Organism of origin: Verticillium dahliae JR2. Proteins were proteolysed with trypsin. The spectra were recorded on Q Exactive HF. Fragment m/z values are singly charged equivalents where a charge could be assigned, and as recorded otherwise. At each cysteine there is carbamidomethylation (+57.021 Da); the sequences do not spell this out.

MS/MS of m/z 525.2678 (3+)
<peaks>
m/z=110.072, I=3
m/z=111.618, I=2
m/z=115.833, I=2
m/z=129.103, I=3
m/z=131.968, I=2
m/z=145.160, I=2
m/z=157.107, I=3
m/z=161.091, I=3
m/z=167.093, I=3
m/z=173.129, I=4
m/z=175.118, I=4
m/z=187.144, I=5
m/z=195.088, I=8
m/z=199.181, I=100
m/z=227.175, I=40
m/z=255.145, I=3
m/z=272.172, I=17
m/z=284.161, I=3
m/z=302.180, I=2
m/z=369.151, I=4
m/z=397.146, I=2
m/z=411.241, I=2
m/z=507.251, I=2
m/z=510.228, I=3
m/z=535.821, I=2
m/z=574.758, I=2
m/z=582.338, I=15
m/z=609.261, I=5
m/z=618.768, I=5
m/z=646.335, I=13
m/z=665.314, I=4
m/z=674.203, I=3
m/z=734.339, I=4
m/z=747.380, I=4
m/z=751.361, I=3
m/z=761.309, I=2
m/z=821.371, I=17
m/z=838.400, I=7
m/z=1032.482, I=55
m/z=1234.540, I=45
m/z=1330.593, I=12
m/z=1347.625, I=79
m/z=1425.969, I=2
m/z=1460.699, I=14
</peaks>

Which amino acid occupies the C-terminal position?
Arginine [R].

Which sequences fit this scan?
LLLSDGHSCYRPR
Conf.: firm

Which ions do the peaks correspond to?
110.07 [imm H], 157.11 [y1-H2O], 167.09 [internal GH-CO], 175.12 [y1], 195.09 [internal GH], 199.18 [a2], 227.18 [b2], 255.15 [y2-NH3], 272.17 [y2], 397.15 [internal SDGH], 609.26 [y10-NH3²⁺], 665.31 [y11-H2O²⁺], 734.34 [y5-NH3], 751.36 [y5], 821.37 [y6-NH3], 838.40 [y6], 1032.48 [y8], 1234.54 [y10], 1330.59 [y11-NH3], 1347.63 [y11], 1460.70 [y12]

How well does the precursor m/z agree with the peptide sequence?
The calculated m/z comes out at 525.2683, for an error of -1.0 ppm.